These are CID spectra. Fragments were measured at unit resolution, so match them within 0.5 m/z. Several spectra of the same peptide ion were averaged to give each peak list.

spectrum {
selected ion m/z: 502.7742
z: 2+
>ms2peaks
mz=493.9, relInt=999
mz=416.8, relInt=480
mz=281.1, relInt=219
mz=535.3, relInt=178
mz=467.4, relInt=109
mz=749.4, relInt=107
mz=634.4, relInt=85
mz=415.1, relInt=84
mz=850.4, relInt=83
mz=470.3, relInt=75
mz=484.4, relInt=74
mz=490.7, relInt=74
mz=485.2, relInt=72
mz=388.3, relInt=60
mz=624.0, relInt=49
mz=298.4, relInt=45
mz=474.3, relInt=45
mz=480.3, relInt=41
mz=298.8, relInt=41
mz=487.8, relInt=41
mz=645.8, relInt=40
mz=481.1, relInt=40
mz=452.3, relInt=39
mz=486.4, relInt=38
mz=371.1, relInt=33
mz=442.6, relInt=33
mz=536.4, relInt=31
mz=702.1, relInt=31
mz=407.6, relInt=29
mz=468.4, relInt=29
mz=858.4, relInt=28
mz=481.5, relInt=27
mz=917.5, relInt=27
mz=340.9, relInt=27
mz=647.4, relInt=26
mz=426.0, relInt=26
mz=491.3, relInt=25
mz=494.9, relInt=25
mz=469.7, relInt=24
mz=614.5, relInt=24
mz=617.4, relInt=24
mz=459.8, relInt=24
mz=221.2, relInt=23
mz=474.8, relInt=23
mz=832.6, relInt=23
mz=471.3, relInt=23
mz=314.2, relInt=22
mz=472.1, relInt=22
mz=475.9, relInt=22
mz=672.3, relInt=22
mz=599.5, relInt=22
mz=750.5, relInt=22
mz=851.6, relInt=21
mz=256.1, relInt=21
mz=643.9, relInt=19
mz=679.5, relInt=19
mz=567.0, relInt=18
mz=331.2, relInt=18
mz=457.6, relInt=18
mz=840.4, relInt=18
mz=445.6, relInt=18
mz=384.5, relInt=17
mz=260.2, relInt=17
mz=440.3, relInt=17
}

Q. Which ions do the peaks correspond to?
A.
260.2  y2
331.2  y3
388.3  y4
535.3  y5
634.4  y6
749.4  y7
850.4  y8
256.1  b3
371.1  b4
470.3  b5
858.4  b9
314.2  y3-NH3
416.8  y8-H2O^2+
840.4  b9-H2O
493.9  parent-H2O^2+
471.3  b5 M+1
536.4  y5 M+1
750.5  y7 M+1
851.6  y8 M+1

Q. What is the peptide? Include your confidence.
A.
1. GPTDVFGALK - confident